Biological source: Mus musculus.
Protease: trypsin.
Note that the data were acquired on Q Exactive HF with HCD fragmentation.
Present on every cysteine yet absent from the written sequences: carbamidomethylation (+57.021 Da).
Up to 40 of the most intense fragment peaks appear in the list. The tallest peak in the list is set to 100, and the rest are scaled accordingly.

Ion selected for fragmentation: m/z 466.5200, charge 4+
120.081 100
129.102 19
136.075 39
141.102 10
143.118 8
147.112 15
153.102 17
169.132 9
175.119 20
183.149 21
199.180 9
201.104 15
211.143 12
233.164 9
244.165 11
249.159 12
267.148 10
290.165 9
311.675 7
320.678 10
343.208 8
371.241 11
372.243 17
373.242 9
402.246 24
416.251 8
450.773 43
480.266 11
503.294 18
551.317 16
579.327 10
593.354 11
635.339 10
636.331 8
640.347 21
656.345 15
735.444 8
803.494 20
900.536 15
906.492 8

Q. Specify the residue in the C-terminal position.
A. R = arginine.

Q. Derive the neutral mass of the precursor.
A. Neutral mass = 4 × (m/z − 1.00728) = 1862.051 Da.

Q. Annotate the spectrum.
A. y1 = 175.119, a2 = 183.149, b2 = 211.143, y3 = 343.208, y7++ = 402.246, y8++ = 450.773, y4 = 480.266, b6 = 551.317, y5 = 593.354, b8 = 735.444, y8 = 900.536

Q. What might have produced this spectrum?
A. LPPGSVIAPMPPIIHAPR
Confidence: 99%

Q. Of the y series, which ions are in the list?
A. y1, y3, y4, y5, y7 and y8.